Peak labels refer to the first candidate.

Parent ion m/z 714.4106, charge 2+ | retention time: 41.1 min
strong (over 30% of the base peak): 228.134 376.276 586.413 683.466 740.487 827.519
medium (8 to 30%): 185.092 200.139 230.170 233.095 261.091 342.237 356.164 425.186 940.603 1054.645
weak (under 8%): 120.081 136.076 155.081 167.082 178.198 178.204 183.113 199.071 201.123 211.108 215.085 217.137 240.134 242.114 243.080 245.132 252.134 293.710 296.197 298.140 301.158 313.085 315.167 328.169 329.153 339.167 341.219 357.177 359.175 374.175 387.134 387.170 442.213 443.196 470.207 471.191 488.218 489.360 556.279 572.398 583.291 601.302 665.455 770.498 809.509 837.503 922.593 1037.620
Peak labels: [(376.276, "y1"), (489.360, "y2"), (586.413, "y3"), (683.466, "y4"), (740.487, "y5"), (827.519, "y6"), (940.603, "y7"), (1054.645, "y8"), (261.091, "b2"), (374.175, "b3"), (488.218, "b4"), (601.302, "b5"), (665.455, "y4-18"), (809.509, "y6-18"), (922.593, "y7-18"), (1037.620, "y8-17"), (243.080, "b2-18"), (356.164, "b3-18"), (470.207, "b4-18"), (471.191, "b4-17"), (583.291, "b5-18"), (233.095, "a2"), (155.081, "int(GP)"), (183.113, "int(IS-18)"), (200.139, "int(LN-28)"), (201.123, "int(IS)"), (217.137, "int(ML-28)"), (228.134, "int(LN)"), (242.114, "int(SGP)"), (245.132, "int(ML)"), (252.134, "int(GPP)"), (315.167, "int(NIS)"), (339.167, "int(SGPP)"), (341.219, "int(LNI)"), (359.175, "int(MLN)"), (230.170, "cleaved tag")]
Interpretation: EMLNISGPPLK[+229.1629]
Match probability: 0.99
Chemical formula: C61[13C]4H111N14[15N]O18S | Bond coverage: 9 of 10 | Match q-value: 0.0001 | Measured neutral mass: 1426.807 Da

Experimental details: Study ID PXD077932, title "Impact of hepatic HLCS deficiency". The sample was taken from Mus musculus. Conditions of this sample: run type: fraction series; material: liver; genotype: Hlcs floxed; time: 24 h fasted; tmt mix: eGFP-injected control and iCre-injected Hlcs liver knockout; fraction: 1. The peptides come from proteins digested with trypsin. Recorded with HCD fragmentation (instrument: Orbitrap Fusion Lumos).